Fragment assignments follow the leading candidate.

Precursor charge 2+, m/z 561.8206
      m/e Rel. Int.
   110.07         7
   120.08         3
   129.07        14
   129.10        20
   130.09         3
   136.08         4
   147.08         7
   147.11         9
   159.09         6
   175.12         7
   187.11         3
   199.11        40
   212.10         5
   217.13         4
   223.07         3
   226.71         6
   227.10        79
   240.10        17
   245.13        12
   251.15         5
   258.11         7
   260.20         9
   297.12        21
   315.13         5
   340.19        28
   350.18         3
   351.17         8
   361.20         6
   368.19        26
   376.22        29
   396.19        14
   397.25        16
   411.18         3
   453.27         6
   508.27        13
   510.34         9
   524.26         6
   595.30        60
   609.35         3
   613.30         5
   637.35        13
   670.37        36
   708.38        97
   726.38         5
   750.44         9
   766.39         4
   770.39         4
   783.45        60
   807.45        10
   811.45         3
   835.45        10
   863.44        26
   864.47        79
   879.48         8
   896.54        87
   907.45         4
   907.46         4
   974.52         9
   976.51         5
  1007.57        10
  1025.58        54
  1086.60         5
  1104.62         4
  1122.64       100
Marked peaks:
mz,ion
147.11,y1
260.20,y2
397.25,y3
510.34,y4
670.37,y5
783.45,y6
896.54,y7
1025.58,y8
227.10,b2
340.19,b3
453.27,b4
613.30,b5
726.38,b6
863.44,b7
129.10,y1-H2O
130.09,y1-NH3
1007.57,y8-H2O
199.11,a2
835.45,a7
1122.64,parent
251.15,IH internal
411.18,C(+57.02)IH internal
524.26,LC(+57.02)IH internal
110.07,immonium H
Leading candidate: PEILC(+57.02)IHLK
Estimated confidence: 99%
PTMs: carbamidomethylation on C5
Theoretical neutral mass: 1121.6267 Da
Intensity explained: 54%
Observed mass: 1121.627 Da
Peptide ends: one end was not made by the enzyme
Order taken from the database: none

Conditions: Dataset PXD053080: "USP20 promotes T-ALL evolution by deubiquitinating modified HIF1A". Taxonomy: Homo sapiens. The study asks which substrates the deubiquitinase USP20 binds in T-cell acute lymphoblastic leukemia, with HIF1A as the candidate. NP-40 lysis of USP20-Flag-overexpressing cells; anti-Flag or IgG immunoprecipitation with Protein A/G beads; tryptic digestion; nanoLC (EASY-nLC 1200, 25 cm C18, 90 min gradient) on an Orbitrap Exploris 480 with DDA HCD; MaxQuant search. Sample details: material: cell lysate immunoprecipitate; genotype: USP20-Flag overexpression; treatment: anti-Flag (USP20-Flag) pull-down. The proteins were cleaved with trypsin. The mass spectrometer used for acquisition was Orbitrap Exploris 480. The software merged each recognised isotope cluster into one peak at charge 1.